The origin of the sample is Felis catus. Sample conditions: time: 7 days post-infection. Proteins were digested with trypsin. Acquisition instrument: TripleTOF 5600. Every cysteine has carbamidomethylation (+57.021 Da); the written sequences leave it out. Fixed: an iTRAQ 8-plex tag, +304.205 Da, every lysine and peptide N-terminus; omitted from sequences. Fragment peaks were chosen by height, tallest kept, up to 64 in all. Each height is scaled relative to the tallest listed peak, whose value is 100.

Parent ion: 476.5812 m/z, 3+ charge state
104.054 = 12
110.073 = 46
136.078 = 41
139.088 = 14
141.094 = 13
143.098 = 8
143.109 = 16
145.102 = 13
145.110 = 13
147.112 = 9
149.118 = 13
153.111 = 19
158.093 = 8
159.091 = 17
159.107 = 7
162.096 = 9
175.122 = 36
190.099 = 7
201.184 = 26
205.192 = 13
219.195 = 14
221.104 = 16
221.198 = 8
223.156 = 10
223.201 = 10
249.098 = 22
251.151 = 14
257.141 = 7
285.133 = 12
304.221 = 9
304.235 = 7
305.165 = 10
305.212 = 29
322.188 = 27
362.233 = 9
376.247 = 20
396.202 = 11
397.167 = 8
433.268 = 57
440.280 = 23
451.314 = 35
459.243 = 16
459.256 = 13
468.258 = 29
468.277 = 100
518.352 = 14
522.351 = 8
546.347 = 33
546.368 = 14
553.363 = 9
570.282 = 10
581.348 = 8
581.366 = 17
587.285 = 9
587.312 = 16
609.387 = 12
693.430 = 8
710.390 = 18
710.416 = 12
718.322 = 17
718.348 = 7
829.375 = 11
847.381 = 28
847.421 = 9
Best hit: YIEMQHFR - 99%
Modified residues: only the fixed ones | Calculated monoisotopic mass: 1426.7334 Da | Backbone bonds with an ion: 7 of 7 | Protein: RNA helicase (DHX36, A0ABI7WSS7) | Protein positions: 201-208
Assigned peaks: b1 (468.277), immonium H (110.073), immonium Y (136.078), y1 (175.122), whole tag (305.212), y6 (847.381), y2 (322.188), a1 (440.280), b3 (710.390), b2 (581.366), y3 (459.243), y4 (587.312), immonium M (104.054), y6-H2O (829.375), y2-NH3 (305.165), y4-NH3 (570.282), a2 (553.363), y1-NH3 (158.093), int. MQH (397.167), y5 (718.348)